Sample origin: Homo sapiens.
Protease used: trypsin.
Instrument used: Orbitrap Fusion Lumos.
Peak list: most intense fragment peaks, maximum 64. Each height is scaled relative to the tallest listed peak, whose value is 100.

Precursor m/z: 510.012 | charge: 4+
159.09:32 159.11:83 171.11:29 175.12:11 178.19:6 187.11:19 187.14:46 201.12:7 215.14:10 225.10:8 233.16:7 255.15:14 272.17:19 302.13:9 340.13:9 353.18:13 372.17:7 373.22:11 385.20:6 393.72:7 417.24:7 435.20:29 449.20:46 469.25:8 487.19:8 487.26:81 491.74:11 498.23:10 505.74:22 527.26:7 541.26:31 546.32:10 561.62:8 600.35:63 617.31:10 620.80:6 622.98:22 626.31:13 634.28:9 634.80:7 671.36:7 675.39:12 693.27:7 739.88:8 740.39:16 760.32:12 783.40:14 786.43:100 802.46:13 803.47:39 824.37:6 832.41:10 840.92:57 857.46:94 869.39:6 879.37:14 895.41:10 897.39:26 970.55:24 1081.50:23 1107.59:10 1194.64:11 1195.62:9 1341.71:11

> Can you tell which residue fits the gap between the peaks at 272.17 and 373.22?
A residue mass of 101.05, that of threonine (T), matches the observed gap of 101.05.

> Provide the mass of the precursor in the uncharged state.
The calculation (m/z − 1.00728) × 4 returns 2036.019 Da.

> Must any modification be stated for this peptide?
No, none to report.

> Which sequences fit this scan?
1. AVSVDSHFSHLAWINTPR: 99%

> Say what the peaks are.
- 175.12: y1
- 272.17: y2
- 373.22: y3
- 487.26: y4
- 600.35: y5
- 786.43: y6
- 393.72: y6^2
- 857.46: y7
- 970.55: y8
- 1107.59: y9
- 1194.64: y10
- 1341.71: y11
- 671.36: y11^2
- 739.88: y12^2
- 783.40: y13^2
- 840.92: y14^2
- 622.98: y16^3
- 171.11: b2
- 626.31: b12^2
- 255.15: y2-NH3
- 469.25: y4-H2O
- 385.20: y6-NH3^2
- 832.41: y14-NH3^2
- 541.26: b6-H2O
- 617.31: b12-H2O^2
- 159.11: internal VS-CO
- 187.11: internal VS
- 225.10: internal SH
- 302.13: internal SVD
- 340.13: internal DSH
- 372.17: internal SHF
- 487.19: internal DSHF
- 159.09: immonium W

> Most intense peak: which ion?
The m/z 786.43 peak is y6, meaning the last 6 residues (WINTPR), charge 1+.

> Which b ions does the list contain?
b2 and b12.

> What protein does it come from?
Thioredoxin-dependent peroxide reductase, mitochondrial (PRDX3, P30048), residues 131 to 148.